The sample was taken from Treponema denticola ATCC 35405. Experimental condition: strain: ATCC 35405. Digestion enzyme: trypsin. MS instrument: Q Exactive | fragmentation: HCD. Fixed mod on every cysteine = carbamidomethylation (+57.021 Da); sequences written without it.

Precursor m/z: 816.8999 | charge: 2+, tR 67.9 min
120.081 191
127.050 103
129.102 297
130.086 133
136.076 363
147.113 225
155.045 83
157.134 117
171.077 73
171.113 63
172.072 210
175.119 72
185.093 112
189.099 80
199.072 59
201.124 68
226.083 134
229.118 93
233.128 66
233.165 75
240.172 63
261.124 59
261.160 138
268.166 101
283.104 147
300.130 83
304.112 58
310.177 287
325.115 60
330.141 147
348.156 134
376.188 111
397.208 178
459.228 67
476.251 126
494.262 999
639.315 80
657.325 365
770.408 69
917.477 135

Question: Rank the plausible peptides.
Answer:
1) GNQSTDIFIYPSYK (0.99)

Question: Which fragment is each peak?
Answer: 147.113 [y1 +K] | 310.177 [y2 +Y] | 397.208 [y3 +S] | 494.262 [y4 +P] | 657.325 [y5 +Y] | 770.408 [y6 +I] | 917.477 [y7 +F] | 172.072 [b2 +GN] | 300.130 [b3 +Q] | 129.102 [y1-H2O] | 130.086 [y1-NH3] | 476.251 [y4-H2O] | 639.315 [y5-H2O] | 155.045 [b2-NH3] | 283.104 [b3-NH3] | 185.093 [internal PS] | 201.124 [internal DI-CO] | 229.118 [internal DI] | 233.128 [internal YP-CO] | 233.165 [internal IF-CO] | 261.124 [internal YP] | 261.160 [internal IF] | 304.112 [internal STD] | 330.141 [internal NQS] | 348.156 [internal YPS] | 376.188 [internal DIF] | 120.081 [Imm-F] | 136.076 [Imm-Y]

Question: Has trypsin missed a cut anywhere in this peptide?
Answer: The peptide contains none.